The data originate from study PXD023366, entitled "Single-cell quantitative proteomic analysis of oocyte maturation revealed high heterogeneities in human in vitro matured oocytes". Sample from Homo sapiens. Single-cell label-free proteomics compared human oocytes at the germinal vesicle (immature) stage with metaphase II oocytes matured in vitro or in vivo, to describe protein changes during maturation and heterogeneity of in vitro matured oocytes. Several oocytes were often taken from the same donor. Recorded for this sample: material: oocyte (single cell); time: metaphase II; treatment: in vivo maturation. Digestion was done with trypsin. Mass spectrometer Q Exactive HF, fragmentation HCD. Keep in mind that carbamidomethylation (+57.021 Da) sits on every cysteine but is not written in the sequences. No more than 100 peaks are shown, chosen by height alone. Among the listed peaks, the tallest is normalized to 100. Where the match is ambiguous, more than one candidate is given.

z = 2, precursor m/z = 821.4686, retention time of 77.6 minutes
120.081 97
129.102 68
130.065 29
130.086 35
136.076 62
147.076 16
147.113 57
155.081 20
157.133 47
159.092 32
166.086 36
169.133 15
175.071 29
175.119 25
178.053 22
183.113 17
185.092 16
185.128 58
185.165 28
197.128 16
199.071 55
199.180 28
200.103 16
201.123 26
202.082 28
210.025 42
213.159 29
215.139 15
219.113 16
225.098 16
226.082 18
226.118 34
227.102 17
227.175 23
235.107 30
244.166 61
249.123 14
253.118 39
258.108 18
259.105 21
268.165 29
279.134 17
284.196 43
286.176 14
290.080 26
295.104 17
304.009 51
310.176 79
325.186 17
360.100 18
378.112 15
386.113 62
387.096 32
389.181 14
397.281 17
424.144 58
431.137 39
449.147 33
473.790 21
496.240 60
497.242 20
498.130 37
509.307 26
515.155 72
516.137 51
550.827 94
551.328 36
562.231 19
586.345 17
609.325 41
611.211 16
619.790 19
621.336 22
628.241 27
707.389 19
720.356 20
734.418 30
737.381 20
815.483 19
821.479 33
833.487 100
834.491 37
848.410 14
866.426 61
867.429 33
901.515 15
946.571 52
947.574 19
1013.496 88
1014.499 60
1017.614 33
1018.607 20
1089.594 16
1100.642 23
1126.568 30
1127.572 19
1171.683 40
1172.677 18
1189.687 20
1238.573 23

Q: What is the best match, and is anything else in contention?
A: ILAHGELVLATAISSF [0.99]

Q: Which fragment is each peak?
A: y1 (166.086); y2 (253.118); b2 (227.175); b6 (621.336); b7 (734.418); b8 (833.487); b9 (946.571); b9^2+ (473.790); b10 (1017.614); b10^2+ (509.307); b12 (1189.687); y2-H2O (235.107); b8-H2O (815.483); b11-H2O (1100.642); b11-H2O^2+ (550.827); b12-H2O (1171.683); b12-H2O^2+ (586.345); a2 (199.180); int LAT-H2O (268.165); int VLA (284.196); int LAT (286.176); int LVLA (397.281); immonium F (120.081); b11-H2O^2+ isotope (551.328); b8 isotope (834.491); b9 isotope (947.574); b12-H2O isotope (1172.677)

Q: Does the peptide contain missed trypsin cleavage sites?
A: No site was missed.

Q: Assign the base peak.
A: The m/z 833.487 peak is b8, meaning the first 8 residues (ILAHGELV), charge 1+.

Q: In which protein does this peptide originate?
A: Transducin-like enhancer protein 6 (TLE6, Q9H808), residues 282 to 297.

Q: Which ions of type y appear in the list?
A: y1 and y2.